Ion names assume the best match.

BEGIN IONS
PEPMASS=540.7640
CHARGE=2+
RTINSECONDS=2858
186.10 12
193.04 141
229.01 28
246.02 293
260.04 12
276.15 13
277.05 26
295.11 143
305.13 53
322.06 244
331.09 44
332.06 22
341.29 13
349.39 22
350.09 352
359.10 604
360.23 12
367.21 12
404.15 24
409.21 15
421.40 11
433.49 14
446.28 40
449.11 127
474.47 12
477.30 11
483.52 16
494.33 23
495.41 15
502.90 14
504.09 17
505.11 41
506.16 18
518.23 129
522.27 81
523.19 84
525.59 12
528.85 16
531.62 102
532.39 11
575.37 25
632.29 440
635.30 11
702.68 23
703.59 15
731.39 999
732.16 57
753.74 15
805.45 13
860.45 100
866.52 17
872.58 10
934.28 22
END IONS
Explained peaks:
446.28,y4
575.37,y5 +E
632.29,y6 +G
731.39,y7 +V
860.45,y8 +E
350.09,b2 +[Carbamidomethyl]-YE
449.11,b3 +V
934.28,b8
193.04,a1
322.06,a2
531.62,p-H2O 2+
Sequences that fit:
#1 [Carbamidomethyl]-YEVGEGIEK, very likely, 85%
PTMs: carbamidomethylation on the N-terminus
Formula: C47H73N11O18
Calculated mass: 1079.5135 Da
Mass error: -0.1 ppm
Intensity explained: 56%
Bonds covered: 6 of 8
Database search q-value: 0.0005
Protein: Elongation factor Ts (tsf, P80700)
Location: 270-278
Species: Bacillus subtilis
Observed mass: 1079.513 Da
Order taken from the database: G6-E8

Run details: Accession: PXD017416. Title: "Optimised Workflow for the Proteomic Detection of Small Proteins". Organism: Bacillus subtilis subsp. subtilis str. 168. Proteins were cut into peptides with trypsin. Fragmentation used: CID. Fragment m/z values are accurate only to about 0.5.